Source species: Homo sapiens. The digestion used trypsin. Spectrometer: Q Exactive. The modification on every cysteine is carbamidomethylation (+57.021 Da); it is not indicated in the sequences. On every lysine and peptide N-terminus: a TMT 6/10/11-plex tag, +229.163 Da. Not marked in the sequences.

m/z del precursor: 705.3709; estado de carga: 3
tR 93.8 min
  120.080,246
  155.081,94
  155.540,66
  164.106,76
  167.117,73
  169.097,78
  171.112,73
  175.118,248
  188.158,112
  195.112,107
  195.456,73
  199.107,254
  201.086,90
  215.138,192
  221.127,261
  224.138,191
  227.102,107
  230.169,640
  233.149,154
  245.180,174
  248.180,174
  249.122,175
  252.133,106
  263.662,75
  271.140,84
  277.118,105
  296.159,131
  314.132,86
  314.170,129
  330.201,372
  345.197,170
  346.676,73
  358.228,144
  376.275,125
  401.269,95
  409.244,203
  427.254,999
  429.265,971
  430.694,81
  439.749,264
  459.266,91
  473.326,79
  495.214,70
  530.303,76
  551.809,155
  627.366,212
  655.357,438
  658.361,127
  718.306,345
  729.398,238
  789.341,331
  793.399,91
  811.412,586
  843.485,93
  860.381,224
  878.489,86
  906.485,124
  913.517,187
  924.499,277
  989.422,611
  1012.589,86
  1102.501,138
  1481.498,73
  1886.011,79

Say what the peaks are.
175.118 [y1] | 459.266 [y4] | 530.303 [y5] | 658.361 [y6] | 729.398 [y7] | 913.517 [y9] | 1012.589 [y10] | 345.197 [b1] | 718.306 [b4] | 789.341 [b5] | 860.381 [b6] | 989.422 [b7] | 1102.501 [b8] | 271.140 [internal AQA] | 296.159 [internal AEL-H2O] | 314.170 [internal AEL] | 230.169 [tag ion]

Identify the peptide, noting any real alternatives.
- N(+0.98)EEDAAELVALAQAVNAR (99%)

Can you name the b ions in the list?
b1, b4, b5, b6, b7 and b8.

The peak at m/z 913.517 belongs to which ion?
Ion y9 is the peak at m/z 913.517: the last 9 residues (ALAQAVNAR), charge 1+.

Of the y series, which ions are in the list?
y1, y4, y5, y6, y7, y9 and y10.

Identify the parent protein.
Ubiquitin-like modifier-activating enzyme 1 (UBA1, P22314), residues 351 to 368.